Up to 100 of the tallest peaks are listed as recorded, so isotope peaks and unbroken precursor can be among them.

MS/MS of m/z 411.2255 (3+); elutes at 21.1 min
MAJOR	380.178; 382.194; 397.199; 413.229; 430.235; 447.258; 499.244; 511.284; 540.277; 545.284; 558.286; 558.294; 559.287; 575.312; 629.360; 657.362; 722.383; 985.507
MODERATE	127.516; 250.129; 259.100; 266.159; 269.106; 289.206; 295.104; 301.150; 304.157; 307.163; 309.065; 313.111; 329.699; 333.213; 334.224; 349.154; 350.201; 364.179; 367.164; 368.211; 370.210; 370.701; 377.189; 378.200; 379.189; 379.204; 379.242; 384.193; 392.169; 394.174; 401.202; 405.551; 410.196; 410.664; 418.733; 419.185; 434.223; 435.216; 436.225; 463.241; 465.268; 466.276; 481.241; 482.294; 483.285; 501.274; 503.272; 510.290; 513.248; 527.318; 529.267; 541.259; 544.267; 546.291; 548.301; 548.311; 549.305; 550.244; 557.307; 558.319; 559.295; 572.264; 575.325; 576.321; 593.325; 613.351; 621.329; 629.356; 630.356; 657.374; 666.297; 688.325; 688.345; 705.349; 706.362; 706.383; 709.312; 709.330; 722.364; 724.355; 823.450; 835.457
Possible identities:
1. KHMLFQNSVK (prob. 99%)
Modifications: none; Elemental formula: C55H90N16O14S; Order taken from the database: K1-H2, S8-K10
Ion assignments: 333.213 [y3] | 447.258 [y4] | 575.312 [y5] | 722.383 [y6] | 835.457 [y7] | 266.159 [b2] | 397.199 [b3] | 510.290 [b4] | 657.362 [b5] | 430.235 [y4-NH3] | 557.307 [y5-H2O] | 558.286 [y5-NH3] | 705.349 [y6-NH3] | 379.189 [b3-H2O] | 380.178 [b3-NH3] | 629.356 [a5] | 405.551 [p-NH3(3+)] | 301.150 [int(NSV)] | 559.287 [y5-NH3 M+1] | 576.321 [y5 M+1]

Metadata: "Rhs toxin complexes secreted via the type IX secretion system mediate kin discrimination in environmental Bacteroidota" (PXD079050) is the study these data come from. The sample was taken from Chryseobacterium nematophagum. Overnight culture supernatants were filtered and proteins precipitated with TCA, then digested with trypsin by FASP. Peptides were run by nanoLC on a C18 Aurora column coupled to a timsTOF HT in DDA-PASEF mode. Sample details: material: culture supernatant (secreted proteins); genotype: wild type; time: overnight culture; extract: TCA precipitation. For digestion, trypsin was used. Source instrument: timsTOF HT.